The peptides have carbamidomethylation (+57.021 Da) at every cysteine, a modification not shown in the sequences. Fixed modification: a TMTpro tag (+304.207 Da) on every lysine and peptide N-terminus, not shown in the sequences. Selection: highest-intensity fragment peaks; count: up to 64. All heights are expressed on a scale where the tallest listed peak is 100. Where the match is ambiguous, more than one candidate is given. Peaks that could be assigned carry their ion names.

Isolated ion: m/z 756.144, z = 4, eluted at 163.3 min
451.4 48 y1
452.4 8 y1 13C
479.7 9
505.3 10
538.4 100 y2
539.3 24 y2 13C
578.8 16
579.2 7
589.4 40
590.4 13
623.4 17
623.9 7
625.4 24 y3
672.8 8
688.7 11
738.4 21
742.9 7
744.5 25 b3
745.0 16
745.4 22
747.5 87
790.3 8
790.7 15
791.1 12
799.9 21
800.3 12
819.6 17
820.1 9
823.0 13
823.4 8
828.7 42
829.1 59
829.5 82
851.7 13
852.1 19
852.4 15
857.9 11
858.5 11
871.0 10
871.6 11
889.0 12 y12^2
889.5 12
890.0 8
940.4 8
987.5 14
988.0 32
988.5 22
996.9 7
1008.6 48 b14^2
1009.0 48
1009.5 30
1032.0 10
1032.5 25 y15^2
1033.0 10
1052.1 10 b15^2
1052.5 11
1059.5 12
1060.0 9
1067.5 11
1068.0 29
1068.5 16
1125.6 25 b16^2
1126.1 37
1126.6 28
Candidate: YFEITSEAPFLHYLSM[Oxidation]FSSK - confident
PTMs: oxidation on M16
Elemental formula: C130[13C]14H211N25[15N]4O39S
Theoretical neutral mass: 3020.5491 Da
Matched intensity: 25%
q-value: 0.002
Source protein: Coronin-1A (CORO1A, P31146)
Residues: 294-313
Neutral mass: 3020.547 Da
Stretches of unproven order: Y1-E3, I4-T5, S6-A8, P9-L14

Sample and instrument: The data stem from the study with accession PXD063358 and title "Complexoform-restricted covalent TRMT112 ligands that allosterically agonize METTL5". The sample was obtained from Homo sapiens. The peptides come from proteins digested with trypsin. Fragmentation type: CID. Low-resolution MS/MS; allow 0.5 m/z on fragment masses.